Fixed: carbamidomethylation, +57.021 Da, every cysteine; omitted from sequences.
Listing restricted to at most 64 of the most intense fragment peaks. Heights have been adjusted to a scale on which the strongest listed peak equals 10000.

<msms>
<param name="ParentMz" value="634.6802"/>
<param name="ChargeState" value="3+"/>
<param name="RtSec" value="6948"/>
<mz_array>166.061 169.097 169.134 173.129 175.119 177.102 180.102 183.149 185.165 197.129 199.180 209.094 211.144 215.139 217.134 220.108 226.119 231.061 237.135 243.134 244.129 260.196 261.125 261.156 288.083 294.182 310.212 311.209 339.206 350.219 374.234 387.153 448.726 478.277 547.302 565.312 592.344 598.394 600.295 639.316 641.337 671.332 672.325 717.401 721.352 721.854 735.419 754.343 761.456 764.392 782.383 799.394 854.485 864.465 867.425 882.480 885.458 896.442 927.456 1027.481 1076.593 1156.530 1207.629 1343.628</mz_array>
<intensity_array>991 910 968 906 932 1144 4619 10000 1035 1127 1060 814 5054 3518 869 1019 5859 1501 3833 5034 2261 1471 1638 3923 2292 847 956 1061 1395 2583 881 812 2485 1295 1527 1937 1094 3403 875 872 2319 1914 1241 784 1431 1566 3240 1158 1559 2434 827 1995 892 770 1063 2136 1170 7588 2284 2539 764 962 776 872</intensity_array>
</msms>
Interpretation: IM[+15.9949]LIAHMDTVYPAGILK
Confidence: highly likely
Modifications: oxidation on M2 | Molecular formula: C87H144N20O23S2 | Precursor mass error: +1.7 ppm | Matched intensity: 9% | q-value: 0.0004 | Protein: Glutamate carboxypeptidase, metallopeptidase (Rmet_4870, Q1LDP4) | Protein's organism: Cupriavidus metallidurans | Measured neutral mass: 1901.019 Da
Interpreted peaks: 197.129 = b2-CH4SO | 260.196 = y2 | 261.125 = b2 | 310.212 = b3-CH4SO | 598.394 = y6 | 761.456 = y7 | 1076.593 = y10 | 1207.629 = y11
Probably co-isolated: DDGLIDMDVFK (2+, m/z 634.30): 231.061 = b2 | 288.083 = b3 | 294.182 = y2 | 639.316 = y5 | 754.343 = y6 | 867.425 = y7

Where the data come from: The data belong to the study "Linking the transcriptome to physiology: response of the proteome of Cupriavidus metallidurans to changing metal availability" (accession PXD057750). The origin of the sample is Cupriavidus metallidurans CH34. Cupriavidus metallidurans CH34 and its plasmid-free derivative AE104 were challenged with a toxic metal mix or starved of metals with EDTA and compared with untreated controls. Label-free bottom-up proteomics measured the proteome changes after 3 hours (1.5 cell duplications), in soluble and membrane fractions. Protease for the digest: trypsin. Spectra were recorded on Orbitrap Exploris 480 using HCD fragmentation.